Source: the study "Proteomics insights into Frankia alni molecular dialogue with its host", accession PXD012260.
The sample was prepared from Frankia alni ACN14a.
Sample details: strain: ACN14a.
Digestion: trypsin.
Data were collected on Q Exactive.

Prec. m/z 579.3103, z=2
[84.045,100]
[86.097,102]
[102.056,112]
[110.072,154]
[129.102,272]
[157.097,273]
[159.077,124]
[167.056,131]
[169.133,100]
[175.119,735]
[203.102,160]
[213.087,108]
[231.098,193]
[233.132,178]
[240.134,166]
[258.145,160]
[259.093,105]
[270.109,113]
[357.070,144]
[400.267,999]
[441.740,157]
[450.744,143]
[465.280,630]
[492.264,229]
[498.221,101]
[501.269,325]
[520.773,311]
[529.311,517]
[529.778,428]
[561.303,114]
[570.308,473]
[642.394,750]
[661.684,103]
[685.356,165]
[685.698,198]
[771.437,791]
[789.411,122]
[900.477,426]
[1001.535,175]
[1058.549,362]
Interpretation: VGTEELEPKR
Chance of being right: 99%
Next best: none
Formula: C49H84N14O18
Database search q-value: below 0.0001
From protein: Glycosyl transferase (FRAAL1901, Q0RPI0)
Location: 378-387
Organism: Frankia alni
Neutral mass: 1156.606 Da
Order not shown by the fragments: P8-K9
Identified fragments:
[84.045,100] imm(E-H2O)
[86.097,102] imm(L/I)
[102.056,112] imm(E)
[110.072,154] none
[129.102,272] a2
[157.097,273] b2
[159.077,124] int(GT)
[167.056,131] none
[169.133,100] none
[175.119,735] y1
[203.102,160] int(TE-CO)
[213.087,108] int(TE-H2O)
[231.098,193] int(TE)
[233.132,178] none
[240.134,166] b3-H2O
[258.145,160] b3
[259.093,105] int(EE)
[270.109,113] none
[357.070,144] none
[400.267,999] y3
[441.740,157] y7-H2O++
[450.744,143] y7++
[465.280,630] none
[492.264,229] none
[498.221,101] b5-H2O
[501.269,325] y8++
[520.773,311] y9-H2O++
[529.311,517] y4
[529.778,428] y9++
[561.303,114] none
[570.308,473] parent-H2O++
[642.394,750] y5
[661.684,103] none
[685.356,165] none
[685.698,198] none
[771.437,791] y6
[789.411,122] none
[900.477,426] y7
[1001.535,175] y8
[1058.549,362] y9